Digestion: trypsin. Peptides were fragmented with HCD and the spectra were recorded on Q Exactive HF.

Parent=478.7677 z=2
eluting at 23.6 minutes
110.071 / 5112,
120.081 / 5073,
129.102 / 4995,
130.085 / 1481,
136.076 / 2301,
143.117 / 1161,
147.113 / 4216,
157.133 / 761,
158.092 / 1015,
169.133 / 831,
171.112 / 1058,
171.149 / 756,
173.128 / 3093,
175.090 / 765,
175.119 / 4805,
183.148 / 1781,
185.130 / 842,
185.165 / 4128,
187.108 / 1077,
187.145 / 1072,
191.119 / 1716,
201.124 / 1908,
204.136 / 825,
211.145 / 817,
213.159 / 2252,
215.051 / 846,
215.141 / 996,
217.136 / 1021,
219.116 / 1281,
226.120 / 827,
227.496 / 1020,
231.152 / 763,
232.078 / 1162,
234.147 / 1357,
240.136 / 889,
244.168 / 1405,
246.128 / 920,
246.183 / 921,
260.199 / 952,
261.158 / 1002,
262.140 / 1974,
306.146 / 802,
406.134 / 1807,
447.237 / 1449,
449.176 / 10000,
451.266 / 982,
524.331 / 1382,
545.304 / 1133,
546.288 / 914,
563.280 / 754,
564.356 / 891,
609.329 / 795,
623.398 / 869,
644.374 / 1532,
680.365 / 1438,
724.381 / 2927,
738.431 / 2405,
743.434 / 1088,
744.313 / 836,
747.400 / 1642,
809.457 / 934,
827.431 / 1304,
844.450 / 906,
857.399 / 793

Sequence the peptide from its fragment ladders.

The uncharged mass of the precursor at m/z 478.7677 (2+) is 955.521 Da.

y ions in order from the C-terminus, measured from water plus a proton (19.018):
y1 175.119: +156.101 = R
y 524.331: +349.212 = an unread stretch
y 623.398: +99.067 = V
y 738.431: +115.033 = D
y 809.457: +71.026 = A
Subtracting the last y ion from MH+: 147.07 = F

b fragments, read from the N-terminus, starting with one proton (1.007):
b2 219.116: +218.109 = a gap that may be A + F (this step gives no order)
b 546.288: +327.172 = an unread stretch
From: last b ion; to: whole peptide (MH+ - H2O); difference: 392.23 = an unread stretch

The complement of y 524.331 lies 113.08 from b 546.288: L/I
The complement of y 175.119 lies 236.13 from b 546.288: a gap that may be H + V (this step gives no order)

These singly charged ions give only part of the sequence: FADVL[236.13 Da]R. I and L are not distinguished.

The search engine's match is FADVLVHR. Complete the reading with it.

236.13 = VH (calculated 236.127)
The peptide's calculated mass is 955.524 Da.

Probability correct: 0.99
Peaks accounted for:
110.071: immonium H
120.081: immonium F
175.119: y1+
738.431: y6+
191.119: a2+
524.331: y4+
219.116: b2+
158.092: y1-NH3+
809.457: y7+
546.288: b5+
623.398: y5+
306.146: a3+